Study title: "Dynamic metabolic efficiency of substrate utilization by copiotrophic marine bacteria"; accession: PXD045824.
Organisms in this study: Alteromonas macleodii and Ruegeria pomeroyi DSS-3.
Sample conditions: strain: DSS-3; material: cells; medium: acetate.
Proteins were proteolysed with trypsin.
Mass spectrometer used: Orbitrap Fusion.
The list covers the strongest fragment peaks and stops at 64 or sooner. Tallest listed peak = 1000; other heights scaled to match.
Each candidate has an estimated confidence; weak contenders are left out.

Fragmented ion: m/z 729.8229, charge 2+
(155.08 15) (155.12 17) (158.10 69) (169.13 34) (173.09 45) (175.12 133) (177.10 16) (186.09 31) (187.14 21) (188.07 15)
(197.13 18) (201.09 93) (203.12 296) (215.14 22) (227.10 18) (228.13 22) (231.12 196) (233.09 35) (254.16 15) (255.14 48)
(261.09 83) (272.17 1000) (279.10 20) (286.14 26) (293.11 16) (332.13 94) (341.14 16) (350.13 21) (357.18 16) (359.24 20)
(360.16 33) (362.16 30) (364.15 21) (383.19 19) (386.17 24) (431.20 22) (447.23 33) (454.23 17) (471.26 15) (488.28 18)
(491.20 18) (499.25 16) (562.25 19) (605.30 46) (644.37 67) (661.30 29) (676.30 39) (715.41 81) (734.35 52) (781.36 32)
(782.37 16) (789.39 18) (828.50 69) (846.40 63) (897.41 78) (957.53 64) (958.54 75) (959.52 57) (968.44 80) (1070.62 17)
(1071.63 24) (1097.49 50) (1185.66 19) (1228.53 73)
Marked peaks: 175.12 [y1+], 203.12 [a2+], 231.12 [b2+], 233.09 [int ME-CO], 254.16 [y2-H2O+], 255.14 [y2-NH3+], 261.09 [int ME], 272.17 [y2+], 293.11 [int YE], 332.13 [int MEA], 360.16 [int VME], 362.16 [b3+], 364.15 [int EAY], 431.20 [int VMEA], 491.20 [b4+], 605.30 [y5+], 734.35 [y6+], 897.41 [y7+], 968.44 [y8+], 1097.49 [y9+], 1228.53 [y10+]
First choice: MVMEAYEAFDPR, very strong
Modified residues: none
Elemental formula: C64H95N15O20S2
Monoisotopic mass: 1457.6319 Da
Error: -0.5 ppm
Intensity explained: 64%
Bond coverage: 8 of 11
Protein match: Oligoendopeptidase F (pepF, Q5LTK1)
Residues: 332-343
Precursor neutral mass: 1457.631 Da
Residues the ladder does not order: M1-V2, A8-D10
Another precursor seems to contribute: AEANLELAGVELAR, 2+, precursor 728.40. Ions: 201.09 [b2+], 359.24 [y3+], 386.17 [b4+], 488.28 [y4+], 499.25 [b5+], 644.37 [y6+], 715.41 [y7+], 828.50 [y8+], 957.53 [y9+], 1070.62 [y10+]